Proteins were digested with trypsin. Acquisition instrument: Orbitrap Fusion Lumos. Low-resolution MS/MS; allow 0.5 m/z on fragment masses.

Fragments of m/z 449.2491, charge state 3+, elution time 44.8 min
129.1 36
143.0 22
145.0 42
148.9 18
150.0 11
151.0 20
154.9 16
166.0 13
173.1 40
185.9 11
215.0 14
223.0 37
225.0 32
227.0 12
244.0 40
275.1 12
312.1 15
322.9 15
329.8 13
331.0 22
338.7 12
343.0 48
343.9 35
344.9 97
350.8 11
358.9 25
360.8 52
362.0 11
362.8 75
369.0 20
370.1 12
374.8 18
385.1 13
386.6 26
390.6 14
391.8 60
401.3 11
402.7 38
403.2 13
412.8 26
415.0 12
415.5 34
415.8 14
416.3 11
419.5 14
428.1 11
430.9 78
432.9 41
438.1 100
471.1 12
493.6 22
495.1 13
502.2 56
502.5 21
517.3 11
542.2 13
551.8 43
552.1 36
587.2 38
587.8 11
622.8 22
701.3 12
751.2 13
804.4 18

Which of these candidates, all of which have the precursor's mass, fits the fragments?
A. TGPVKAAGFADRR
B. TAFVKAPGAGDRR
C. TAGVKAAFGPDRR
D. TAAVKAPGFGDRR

TAAVKAPGFGDRR, labeled D. The counts of b and y ions that match are 6 for A, 7 for B, 6 for C and 14 for D.

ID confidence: confident, 99%
Identified fragments: {"331.0": "y2", "804.4": "y7", "402.7": "y7++", "438.1": "y8++", "502.2": "y9++", "551.8": "y10++", "587.2": "y11++", "622.8": "y12++", "173.1": "b2", "244.0": "b3", "343.0": "b4", "471.1": "b5", "542.2": "b6", "428.1": "y3-H2O", "154.9": "b2-H2O", "145.0": "a2"}